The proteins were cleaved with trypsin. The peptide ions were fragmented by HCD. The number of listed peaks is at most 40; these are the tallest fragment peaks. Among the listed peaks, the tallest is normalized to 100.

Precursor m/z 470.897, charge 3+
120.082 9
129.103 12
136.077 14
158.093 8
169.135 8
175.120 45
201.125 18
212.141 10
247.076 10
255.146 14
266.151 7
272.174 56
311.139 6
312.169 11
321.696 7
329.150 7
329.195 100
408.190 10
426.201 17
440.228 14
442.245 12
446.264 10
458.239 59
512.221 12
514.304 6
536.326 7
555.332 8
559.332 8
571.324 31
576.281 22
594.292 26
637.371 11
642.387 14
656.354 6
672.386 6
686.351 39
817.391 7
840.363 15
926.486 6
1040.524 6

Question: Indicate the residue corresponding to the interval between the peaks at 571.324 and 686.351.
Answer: Gap of 115.027 observed, consistent with residue mass 115.027 for aspartate (D).

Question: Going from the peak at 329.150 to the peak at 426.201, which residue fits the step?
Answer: The residue matching the gap of 97.051 is proline (P), residue mass 97.053.

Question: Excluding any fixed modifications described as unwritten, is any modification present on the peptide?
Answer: The answer is no.

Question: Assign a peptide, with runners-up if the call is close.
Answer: SPSGPPAMDLEGPR
Conf.: secure

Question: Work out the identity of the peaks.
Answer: y3+ at 329.195; y4+ at 458.239; y2+ at 272.174; y1+ at 175.120; y6+ at 686.351; y5+ at 571.324; b7+ at 594.292; b7-H2O+ at 576.281; b5+ at 426.201; b9+ at 840.363; y4-H2O+ at 440.228; y2-NH3+ at 255.146; int. PPAMD at 512.221; y3-NH3+ at 312.169; int. MD at 247.076; b5-H2O+ at 408.190; y1-NH3+ at 158.093; b4+ at 329.150; y7+ at 817.391; int. PPA at 266.151; b4-H2O+ at 311.139